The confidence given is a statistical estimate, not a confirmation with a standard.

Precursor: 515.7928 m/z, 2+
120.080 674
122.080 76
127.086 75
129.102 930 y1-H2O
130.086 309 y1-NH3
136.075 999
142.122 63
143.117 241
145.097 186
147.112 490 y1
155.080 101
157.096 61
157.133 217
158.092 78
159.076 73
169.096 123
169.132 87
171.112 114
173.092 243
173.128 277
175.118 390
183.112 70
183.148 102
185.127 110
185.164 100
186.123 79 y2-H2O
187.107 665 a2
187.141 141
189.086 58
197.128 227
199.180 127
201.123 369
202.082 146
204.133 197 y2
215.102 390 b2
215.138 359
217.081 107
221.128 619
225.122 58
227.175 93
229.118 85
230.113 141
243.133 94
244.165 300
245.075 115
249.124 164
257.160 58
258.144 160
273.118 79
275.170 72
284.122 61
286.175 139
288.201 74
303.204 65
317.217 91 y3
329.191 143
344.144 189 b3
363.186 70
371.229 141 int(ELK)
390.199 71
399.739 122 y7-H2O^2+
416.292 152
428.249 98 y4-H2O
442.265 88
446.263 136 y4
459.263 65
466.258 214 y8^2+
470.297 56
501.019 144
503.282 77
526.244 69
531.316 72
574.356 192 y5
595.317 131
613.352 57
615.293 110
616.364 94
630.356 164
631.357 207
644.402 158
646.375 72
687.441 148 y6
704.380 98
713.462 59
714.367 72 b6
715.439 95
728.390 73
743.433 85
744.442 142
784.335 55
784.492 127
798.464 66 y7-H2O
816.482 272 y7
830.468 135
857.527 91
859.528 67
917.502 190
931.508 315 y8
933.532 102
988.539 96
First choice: VDELKEIGK (confident)
Molecular formula: C45H79N11O16
Theoretical neutral mass: 1029.5706 Da
Precursor mass error: +0.4 ppm
Bonds covered: 8 of 8
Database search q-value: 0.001
Neutral mass: 1029.571 Da

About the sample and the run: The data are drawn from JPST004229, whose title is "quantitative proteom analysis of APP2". Species of origin: Arabidopsis thaliana. Digestion of the proteins employed trypsin. Note that the data were acquired on Orbitrap Exploris 480 with HCD fragmentation.